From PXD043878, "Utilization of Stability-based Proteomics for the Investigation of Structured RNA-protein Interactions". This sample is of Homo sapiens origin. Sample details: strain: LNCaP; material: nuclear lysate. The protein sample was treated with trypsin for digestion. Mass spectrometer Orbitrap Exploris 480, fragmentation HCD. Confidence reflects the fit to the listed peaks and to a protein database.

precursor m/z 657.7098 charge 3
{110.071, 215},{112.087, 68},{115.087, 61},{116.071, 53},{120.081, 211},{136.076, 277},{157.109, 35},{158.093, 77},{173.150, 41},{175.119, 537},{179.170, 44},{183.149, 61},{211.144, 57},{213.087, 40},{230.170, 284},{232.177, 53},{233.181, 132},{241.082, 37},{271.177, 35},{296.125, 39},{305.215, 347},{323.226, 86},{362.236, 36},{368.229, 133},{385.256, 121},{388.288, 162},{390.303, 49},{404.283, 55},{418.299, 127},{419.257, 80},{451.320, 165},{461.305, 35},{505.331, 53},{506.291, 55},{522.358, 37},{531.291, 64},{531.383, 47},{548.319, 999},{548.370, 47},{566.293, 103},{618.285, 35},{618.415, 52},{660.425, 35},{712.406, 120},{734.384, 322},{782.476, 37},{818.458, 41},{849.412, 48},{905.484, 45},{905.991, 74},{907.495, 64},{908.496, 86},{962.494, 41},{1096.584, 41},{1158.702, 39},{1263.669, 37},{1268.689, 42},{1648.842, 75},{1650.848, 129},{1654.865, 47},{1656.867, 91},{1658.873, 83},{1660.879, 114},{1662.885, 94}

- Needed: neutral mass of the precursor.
  The calculation (m/z − 1.00728) × 3 returns 1970.108 Da.

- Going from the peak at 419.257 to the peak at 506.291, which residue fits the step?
  Taking the difference yields 87.034, in agreement with serine (S), residue mass 87.032.

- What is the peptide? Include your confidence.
  [TMTpro]-NSAK[TMTpro]LDADYPLR
How sure: 0.99
Next best: none in contention

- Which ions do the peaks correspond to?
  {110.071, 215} unassigned,{112.087, 68} R-17 immonium,{115.087, 61} unassigned,{116.071, 53} unassigned,{120.081, 211} unassigned,{136.076, 277} Y immonium,{157.109, 35} y1-18,{158.093, 77} y1-17,{173.150, 41} unassigned,{175.119, 537} y1,{179.170, 44} unassigned,{183.149, 61} internal-PL-28,{211.144, 57} internal-PL,{213.087, 40} unassigned,{230.170, 284} unassigned,{232.177, 53} unassigned,{233.181, 132} unassigned,{241.082, 37} unassigned,{271.177, 35} y2-17,{296.125, 39} unassigned,{305.215, 347} cleaved tag,{323.226, 86} unassigned,{362.236, 36} unassigned,{368.229, 133} y3-17,{385.256, 121} y3,{388.288, 162} unassigned,{390.303, 49} unassigned,{404.283, 55} unassigned,{418.299, 127} unassigned,{419.257, 80} b1,{451.320, 165} unassigned,{461.305, 35} unassigned,{505.331, 53} unassigned,{506.291, 55} b2,{522.358, 37} unassigned,{531.291, 64} y4-17,{531.383, 47} unassigned,{548.319, 999} y4,{548.370, 47} unassigned,{566.293, 103} unassigned,{618.285, 35} unassigned,{618.415, 52} unassigned,{660.425, 35} unassigned,{712.406, 120} b8^2,{734.384, 322} y6,{782.476, 37} unassigned,{818.458, 41} unassigned,{849.412, 48} y7,{905.484, 45} unassigned,{905.991, 74} unassigned,{907.495, 64} unassigned,{908.496, 86} unassigned,{962.494, 41} y8,{1096.584, 41} unassigned,{1158.702, 39} unassigned,{1263.669, 37} unassigned,{1268.689, 42} unassigned,{1648.842, 75} unassigned,{1650.848, 129} unassigned,{1654.865, 47} unassigned,{1656.867, 91} unassigned,{1658.873, 83} unassigned,{1660.879, 114} unassigned,{1662.885, 94} unassigned

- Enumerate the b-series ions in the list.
  b1, b2 and b8.